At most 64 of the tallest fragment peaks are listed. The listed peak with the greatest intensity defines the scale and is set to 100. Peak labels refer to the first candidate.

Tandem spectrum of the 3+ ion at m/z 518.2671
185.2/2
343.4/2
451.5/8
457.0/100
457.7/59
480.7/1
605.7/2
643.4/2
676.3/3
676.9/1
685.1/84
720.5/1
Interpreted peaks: {"457.0": "y(12)(3+)", "685.1": "y(12)(2+)", "343.4": "y(3)", "185.2": "b(2)", "643.4": "y(6)"}
Assignment: LAPQKDWAGNEPAR [90%]
Elemental formula: C68H105N21O21
Calculated mass: 1551.7794 Da
Mass error: +0.1 ppm
Matched intensity: 72%
Cleavages seen: 3 of 13
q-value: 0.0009
Protein match: Catalase-peroxidase (katG, B1XK45)
Measured neutral mass: 1551.779 Da
Residues the ladder does not order: L1-A2, P3-A8, G9-E11, P12-R14

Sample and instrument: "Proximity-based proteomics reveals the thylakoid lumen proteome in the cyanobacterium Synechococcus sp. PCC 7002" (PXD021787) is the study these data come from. Organisms in this study: Synechococcus sp. and Picosynechococcus sp. PCC 7002. Enzyme used for proteolysis: trypsin. Data were collected on Q Exactive HF-X. The fragment scans are low resolution (about ±0.5 m/z).